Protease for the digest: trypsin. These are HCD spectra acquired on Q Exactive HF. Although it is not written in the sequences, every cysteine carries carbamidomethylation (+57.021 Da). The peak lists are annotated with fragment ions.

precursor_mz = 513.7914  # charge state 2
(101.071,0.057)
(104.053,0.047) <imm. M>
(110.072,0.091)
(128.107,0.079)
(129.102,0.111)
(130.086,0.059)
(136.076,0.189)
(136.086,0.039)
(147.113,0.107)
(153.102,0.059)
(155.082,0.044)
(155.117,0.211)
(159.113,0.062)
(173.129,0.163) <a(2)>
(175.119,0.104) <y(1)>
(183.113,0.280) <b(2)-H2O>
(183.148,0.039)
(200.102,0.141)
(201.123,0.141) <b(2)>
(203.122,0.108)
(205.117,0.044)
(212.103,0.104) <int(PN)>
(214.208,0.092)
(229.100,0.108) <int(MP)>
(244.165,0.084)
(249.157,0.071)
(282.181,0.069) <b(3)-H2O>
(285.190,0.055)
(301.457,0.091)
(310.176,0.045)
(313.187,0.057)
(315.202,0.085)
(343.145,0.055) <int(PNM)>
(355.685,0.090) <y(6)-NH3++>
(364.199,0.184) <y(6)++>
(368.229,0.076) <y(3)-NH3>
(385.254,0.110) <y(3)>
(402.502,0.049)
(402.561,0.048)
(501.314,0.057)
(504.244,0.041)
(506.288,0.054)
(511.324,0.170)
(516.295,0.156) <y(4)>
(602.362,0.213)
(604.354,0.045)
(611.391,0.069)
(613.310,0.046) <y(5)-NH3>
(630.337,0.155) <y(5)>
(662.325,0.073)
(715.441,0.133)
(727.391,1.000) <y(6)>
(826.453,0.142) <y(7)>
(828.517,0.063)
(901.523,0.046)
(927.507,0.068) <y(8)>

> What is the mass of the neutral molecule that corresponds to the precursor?
Mass (neutral) 1025.568 Da, computed as (m/z − 1.00728) × 2.

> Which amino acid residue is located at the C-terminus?
Arginine, written R.

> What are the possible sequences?
VTVPNMPIR
Match confidence: 0.99

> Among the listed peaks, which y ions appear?
y1, y3, y4, y5, y6, y7 and y8.

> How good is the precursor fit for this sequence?
Against the calculated m/z of 513.7919, the error is -0.9 ppm.

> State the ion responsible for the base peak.
mz=727.391; ion=y(6); description=the last 6 residues (PNMPIR), charge 1+

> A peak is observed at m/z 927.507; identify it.
m/z 927.507, ion y(8), the last 8 residues (TVPNMPIR), charge 1+.